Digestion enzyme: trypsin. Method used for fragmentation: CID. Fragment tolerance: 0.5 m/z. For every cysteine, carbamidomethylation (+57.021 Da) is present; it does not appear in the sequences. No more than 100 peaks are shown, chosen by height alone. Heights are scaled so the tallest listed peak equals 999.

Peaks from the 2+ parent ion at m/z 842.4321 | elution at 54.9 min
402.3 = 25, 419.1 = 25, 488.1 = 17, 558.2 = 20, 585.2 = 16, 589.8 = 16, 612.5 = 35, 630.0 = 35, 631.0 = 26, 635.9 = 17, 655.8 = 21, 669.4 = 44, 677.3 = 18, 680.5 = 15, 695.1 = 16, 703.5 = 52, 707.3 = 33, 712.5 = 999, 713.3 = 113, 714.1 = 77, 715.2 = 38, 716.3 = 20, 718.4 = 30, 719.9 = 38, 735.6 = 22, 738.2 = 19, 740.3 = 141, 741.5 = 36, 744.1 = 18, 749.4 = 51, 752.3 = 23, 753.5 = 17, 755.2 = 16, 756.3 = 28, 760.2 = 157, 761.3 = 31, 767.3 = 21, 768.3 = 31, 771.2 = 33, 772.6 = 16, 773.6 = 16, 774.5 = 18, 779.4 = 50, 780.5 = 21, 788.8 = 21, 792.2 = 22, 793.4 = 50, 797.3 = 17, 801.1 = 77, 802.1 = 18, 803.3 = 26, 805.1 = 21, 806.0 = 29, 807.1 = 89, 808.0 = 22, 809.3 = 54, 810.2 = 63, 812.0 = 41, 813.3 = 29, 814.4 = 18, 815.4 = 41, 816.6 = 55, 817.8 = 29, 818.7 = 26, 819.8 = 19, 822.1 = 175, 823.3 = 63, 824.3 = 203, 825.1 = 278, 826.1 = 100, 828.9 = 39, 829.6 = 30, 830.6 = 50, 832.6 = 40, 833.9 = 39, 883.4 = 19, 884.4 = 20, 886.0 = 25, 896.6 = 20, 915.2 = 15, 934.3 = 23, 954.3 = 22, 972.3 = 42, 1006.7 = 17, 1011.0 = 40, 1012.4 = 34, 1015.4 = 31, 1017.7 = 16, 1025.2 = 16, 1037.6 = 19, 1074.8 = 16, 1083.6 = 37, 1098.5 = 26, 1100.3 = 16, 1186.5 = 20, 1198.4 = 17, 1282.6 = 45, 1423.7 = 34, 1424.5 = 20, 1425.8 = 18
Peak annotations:
- y4, 402.3
- y6, 612.5
- y7, 669.4
- y8, 768.3
- y10, 1012.4
- y11, 1083.6
- y15, 1423.7
- y15(2+), 712.5
- b10, 1015.4
- b13, 1282.6
- y15+i, 1424.5
ID: FLPGGEAEDVGPLPGTK
Certainty: 99%
Modified residues: none | Molecular formula: C76H118N18O25 | Calculated monoisotopic mass: 1682.8516 Da | Precursor mass error: -1.1 ppm | Explained intensity: 27% | Measured neutral mass: 1682.850 Da